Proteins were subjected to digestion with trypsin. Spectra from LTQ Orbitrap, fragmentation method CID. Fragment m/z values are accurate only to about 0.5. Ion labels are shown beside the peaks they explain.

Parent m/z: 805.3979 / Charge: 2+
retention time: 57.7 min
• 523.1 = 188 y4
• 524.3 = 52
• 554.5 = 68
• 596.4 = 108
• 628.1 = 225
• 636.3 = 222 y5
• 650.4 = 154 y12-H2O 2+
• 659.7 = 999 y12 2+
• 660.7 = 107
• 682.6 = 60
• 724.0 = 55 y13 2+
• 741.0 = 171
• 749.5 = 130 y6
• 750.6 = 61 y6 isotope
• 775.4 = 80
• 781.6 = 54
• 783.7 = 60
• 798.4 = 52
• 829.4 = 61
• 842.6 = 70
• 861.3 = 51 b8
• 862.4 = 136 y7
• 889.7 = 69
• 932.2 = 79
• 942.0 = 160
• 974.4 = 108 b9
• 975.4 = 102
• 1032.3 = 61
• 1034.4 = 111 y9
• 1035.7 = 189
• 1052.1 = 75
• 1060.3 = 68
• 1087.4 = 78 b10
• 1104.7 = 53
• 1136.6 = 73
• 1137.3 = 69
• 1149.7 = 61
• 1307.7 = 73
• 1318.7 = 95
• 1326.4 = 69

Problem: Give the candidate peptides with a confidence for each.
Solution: YEPADTALLLDNM[+15.9949]K [secure, 99%]